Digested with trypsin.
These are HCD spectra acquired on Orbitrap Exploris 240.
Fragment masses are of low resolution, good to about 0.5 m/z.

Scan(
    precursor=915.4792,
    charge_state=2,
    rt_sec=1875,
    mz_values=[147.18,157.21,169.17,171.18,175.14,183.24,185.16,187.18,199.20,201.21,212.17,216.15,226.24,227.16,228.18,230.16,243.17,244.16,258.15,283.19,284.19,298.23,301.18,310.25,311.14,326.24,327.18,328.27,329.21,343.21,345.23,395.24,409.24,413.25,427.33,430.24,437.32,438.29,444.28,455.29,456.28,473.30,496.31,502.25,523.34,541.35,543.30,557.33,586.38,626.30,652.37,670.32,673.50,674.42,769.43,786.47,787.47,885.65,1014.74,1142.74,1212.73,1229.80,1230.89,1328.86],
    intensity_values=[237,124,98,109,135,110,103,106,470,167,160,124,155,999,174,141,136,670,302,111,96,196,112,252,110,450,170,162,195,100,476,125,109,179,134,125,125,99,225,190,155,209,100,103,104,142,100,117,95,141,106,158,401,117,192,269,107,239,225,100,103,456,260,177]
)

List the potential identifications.
SSTPEVSQEVISIQTPK (99%)

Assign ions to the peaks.
244.16 = y2 | 345.23 = y3 | 1229.80 = y11 | 673.50 = y6 | 258.15 = b3-H2O | 786.47 = y7 | 1230.89 = y11 iso1 | 885.65 = y8 | 147.18 = y1 or a2 | 1014.74 = y9 | 473.30 = y4 | 455.29 = y4-H2O | 1328.86 = y12 | 670.32 = b7-H2O | 226.24 = y2-H2O | 175.14 = b2 | 157.21 = b2-H2O | 674.42 = y6 iso1 | 787.47 = y7 iso1 | 1212.73 = y11-NH3 | 502.25 = b5 | 1142.74 = y10 | 586.38 = y5

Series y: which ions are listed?
y2, y3, y4, y5, y6, y7, y8, y9, y10, y11 and y12.

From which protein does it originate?
Restin homolog (LOC100576717, A0A7M7GAZ3), residues 793 to 809.

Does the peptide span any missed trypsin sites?
Missed sites: 0.